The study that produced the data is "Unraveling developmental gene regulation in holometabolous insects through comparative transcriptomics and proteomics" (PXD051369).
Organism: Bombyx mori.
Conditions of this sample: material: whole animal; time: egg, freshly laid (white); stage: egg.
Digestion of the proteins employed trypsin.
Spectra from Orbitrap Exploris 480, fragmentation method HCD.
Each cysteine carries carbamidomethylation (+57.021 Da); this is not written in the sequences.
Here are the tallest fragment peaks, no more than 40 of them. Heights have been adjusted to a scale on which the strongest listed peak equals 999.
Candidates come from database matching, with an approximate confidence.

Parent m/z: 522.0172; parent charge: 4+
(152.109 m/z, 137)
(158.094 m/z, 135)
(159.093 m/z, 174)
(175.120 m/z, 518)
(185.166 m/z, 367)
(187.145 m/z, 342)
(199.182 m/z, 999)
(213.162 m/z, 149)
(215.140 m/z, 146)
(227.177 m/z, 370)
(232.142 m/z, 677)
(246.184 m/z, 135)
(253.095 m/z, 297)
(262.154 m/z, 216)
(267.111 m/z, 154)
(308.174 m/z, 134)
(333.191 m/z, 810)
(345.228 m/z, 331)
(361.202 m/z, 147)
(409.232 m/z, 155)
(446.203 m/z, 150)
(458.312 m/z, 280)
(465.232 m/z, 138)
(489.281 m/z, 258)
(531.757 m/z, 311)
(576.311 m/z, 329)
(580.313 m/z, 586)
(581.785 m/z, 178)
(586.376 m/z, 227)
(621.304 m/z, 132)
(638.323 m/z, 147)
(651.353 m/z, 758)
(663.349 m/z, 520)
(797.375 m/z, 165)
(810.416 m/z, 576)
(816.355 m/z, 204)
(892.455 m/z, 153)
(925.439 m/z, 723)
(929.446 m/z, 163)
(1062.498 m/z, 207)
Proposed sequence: LTGLHETASIHDFSSGVASR, confident, 99%
PTMs: none
Elemental formula: C89H141N27O31
Error: +5.3 ppm
Bond coverage: 11 of 19
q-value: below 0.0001
Species: Bombyx mori
Assigned peaks: 175.120 -> y1 +R, 262.154 -> y2 +S, 333.191 -> y3 +A, 489.281 -> y5 +GV, 576.311 -> y6 +S, 663.349 -> y7 +S, 810.416 -> y8 +F, 925.439 -> y9 +D, 1062.498 -> y10 +H, 531.757 -> y10++, 215.140 -> b2 +LT, 651.353 -> b6, 638.323 -> b12++, 158.094 -> y1-NH3, 892.455 -> b9-H2O, 187.145 -> a2, 253.095 -> int(HD), 267.111 -> int(HE), 308.174 -> int(GLH)